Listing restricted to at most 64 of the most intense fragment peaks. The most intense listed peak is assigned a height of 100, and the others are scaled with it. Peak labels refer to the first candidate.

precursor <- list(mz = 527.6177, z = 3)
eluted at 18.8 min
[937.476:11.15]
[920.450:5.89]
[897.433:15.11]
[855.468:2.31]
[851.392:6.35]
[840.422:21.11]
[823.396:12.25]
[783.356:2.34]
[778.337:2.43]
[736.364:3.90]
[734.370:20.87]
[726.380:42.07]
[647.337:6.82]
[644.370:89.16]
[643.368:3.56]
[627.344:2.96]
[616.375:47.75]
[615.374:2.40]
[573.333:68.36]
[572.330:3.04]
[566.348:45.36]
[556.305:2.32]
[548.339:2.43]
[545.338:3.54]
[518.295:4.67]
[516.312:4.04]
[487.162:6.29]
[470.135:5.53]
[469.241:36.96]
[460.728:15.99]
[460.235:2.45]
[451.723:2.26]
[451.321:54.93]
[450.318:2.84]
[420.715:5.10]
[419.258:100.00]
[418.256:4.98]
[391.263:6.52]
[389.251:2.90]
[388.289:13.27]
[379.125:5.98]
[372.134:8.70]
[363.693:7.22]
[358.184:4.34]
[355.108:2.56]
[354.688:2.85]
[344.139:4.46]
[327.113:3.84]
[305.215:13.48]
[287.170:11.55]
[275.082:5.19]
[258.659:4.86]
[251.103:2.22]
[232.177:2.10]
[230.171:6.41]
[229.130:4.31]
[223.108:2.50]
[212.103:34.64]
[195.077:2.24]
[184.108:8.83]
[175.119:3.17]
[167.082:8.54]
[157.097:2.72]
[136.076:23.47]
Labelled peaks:
m/z 419.258: b1
m/z 644.370: b4
m/z 573.333: b3
m/z 451.321: y1
m/z 616.375: a4
m/z 566.348: y2
m/z 726.380: y3
m/z 469.241: y5²⁺
m/z 212.103: PN internal
m/z 840.422: y4
m/z 460.728: y5-NH3²⁺
m/z 305.215: whole tag
m/z 823.396: y4-NH3
m/z 937.476: y5
m/z 184.108: PN-CO internal
m/z 372.134: PNC(cam) internal
m/z 363.693: y3²⁺
m/z 391.263: a1
m/z 487.162: PNC(cam)D internal
m/z 920.450: y5-NH3
m/z 275.082: NC(cam) internal
m/z 420.715: y4²⁺
m/z 516.312: b2
m/z 545.338: a3
m/z 627.344: b4-NH3
m/z 354.688: y3-H2O²⁺
m/z 460.235: y5-H2O²⁺
m/z 548.339: y2-H2O
m/z 556.305: b3-NH3
m/z 855.468: b6
Match: (tmtpro)-NPGAPNC(cam)DK(tmtpro) 0.99
Mods: a TMTpro tag on the N-terminus, carbamidomethylation on C7 and a TMTpro tag on K9; Molecular formula: C54[13C]14H111N15[15N]4O21S; Monoisotopic mass: 1579.8274 Da; Precursor error: +2.5 ppm; Explained intensity: 77%; Cleavages seen: 8 of 8; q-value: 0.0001; Species: Mus musculus; Order not fixed by the main ion series: none

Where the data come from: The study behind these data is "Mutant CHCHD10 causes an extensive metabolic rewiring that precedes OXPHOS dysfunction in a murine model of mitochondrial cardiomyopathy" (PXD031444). Organism(s): Mus musculus. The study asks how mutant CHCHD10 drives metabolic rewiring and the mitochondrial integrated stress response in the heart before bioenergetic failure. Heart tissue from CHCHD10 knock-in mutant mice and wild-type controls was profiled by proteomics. Recorded for this sample: material: heart. Protease used: trypsin. Acquisition details: instrument Orbitrap Fusion Lumos, fragmentation HCD.